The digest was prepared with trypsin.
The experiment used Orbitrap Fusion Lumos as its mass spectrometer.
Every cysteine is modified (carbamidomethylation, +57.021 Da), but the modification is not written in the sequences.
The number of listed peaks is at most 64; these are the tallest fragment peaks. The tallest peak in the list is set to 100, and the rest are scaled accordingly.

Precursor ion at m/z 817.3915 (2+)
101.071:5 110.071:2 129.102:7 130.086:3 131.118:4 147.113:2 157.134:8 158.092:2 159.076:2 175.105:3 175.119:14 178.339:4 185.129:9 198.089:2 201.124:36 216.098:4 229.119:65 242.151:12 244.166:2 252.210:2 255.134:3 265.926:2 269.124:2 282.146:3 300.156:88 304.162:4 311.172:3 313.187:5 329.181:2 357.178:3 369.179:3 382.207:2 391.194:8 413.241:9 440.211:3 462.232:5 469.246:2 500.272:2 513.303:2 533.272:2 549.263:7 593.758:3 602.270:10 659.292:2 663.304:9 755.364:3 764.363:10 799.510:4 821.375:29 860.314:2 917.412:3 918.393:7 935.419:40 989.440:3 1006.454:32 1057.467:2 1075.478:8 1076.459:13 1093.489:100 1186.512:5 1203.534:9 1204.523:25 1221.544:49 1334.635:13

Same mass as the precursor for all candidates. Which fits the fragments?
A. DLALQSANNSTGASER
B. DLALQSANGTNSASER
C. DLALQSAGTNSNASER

Answer: B, DLALQSANGTNSASER.

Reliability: secure, 99%
Peak assignments: 101.07 Q immonium; 157.13 int. LA-CO; 158.09 y1-NH3; 159.08 int. SA; 175.12 y1; 185.13 int. LA; 198.09 int. QS-H2O; 201.12 a2; 216.10 int. QS; 229.12 b2; 242.15 int. LQ; 282.15 b3-H2O; 300.16 b3; 304.16 y2; 311.17 int. LQS-H2O; 313.19 int. ALQ; 329.18 int. LQS; 391.19 y3; 413.24 b4; 462.23 y4; 549.26 y5; 602.27 y12-H2O^2; 663.30 y6; 821.38 y8; 917.41 y9-H2O; 918.39 y9-NH3; 935.42 y9; 1006.45 y10; 1075.48 y11-H2O; 1076.46 y11-NH3; 1093.49 y11; 1203.53 y12-H2O; 1204.52 y12-NH3; 1221.54 y12; 1334.64 y13